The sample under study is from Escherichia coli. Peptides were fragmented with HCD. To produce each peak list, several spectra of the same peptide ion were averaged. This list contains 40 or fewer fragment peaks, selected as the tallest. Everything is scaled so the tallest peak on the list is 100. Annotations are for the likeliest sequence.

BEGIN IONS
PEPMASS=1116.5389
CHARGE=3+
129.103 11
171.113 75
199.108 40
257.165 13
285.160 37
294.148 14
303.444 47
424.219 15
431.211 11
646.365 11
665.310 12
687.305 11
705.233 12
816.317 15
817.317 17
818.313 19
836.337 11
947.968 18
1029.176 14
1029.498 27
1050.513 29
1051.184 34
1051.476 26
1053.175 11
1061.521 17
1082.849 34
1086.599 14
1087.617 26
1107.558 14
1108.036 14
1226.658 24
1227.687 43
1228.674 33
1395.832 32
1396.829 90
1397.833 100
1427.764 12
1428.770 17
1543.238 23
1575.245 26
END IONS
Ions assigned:
  294.148 y2+ +M(ox)K
  431.211 y3+ +H
  665.310 y5+ +AY
  1575.245 y28++
  1050.513 y28+++
  1082.849 y29+++ +P
  199.108 b2+ +TP
  424.219 b5+ +PGA
  129.103 y1-H2O+
  1543.238 y28-CH4SO++
  1061.521 b11-H2O+
  171.113 a2+
Putative peptide: TPPGAGDEIQLTDAIDM(ox)LIEKETVEAYHM(ox)K (confidence 60%)